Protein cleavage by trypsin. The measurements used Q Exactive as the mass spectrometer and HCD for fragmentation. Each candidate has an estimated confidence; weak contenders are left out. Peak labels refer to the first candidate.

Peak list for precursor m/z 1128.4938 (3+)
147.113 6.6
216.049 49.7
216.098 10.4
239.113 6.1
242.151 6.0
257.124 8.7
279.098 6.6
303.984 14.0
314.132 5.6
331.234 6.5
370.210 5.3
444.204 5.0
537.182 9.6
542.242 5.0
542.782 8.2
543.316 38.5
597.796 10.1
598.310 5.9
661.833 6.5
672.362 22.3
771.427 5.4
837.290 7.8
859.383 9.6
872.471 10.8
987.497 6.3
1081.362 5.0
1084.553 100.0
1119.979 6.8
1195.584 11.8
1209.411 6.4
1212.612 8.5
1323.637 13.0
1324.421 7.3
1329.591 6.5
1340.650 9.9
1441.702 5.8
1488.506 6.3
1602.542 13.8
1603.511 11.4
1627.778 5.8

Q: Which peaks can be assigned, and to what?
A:
147.113  y1 +K
331.234  y3 +AI
543.316  y5 +PD
672.362  y6 +E
771.427  y7 +V
872.471  y8 +T
987.497  y9 +D
1084.553  y10 +P
542.782  y10²⁺
1212.612  y11 +Q
1340.650  y12 +Q
279.098  b2 +YD
537.182  b4 +EE
837.290  b8
1081.362  b10 +ED
1209.411  b11 +Q
1602.542  b14 +DYD
1195.584  y11-NH3
597.796  y11-H2O²⁺
1323.637  y12-NH3
661.833  y12-H2O²⁺
1329.591  y23-H2O²⁺
216.098  internal SQ
242.151  internal QL
257.124  internal QQ
370.210  internal QLQ

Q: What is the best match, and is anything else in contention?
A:
  YDEEGGGEEDQDYDLSQLQQPDTVEPDAIK (near certain)